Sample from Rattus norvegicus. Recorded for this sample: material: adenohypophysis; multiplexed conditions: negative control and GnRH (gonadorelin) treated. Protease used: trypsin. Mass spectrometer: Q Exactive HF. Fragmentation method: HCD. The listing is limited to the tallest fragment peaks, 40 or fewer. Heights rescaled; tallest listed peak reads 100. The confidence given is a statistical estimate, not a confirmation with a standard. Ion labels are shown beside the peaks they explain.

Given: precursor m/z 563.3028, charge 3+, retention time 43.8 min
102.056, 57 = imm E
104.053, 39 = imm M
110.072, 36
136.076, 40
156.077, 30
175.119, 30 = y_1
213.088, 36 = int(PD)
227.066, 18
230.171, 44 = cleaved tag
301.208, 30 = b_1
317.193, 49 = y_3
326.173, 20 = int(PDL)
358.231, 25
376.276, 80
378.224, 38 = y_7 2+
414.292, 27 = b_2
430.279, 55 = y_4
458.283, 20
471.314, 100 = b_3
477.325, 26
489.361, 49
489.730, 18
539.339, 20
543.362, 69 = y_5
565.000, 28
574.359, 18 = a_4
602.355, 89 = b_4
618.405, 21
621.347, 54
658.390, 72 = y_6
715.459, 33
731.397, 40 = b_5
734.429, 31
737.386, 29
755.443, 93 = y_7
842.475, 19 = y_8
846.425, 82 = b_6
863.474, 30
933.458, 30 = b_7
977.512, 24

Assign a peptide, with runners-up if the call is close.
[+229.1629]-AIGMEDSPDLLAAR
Match confidence: 99%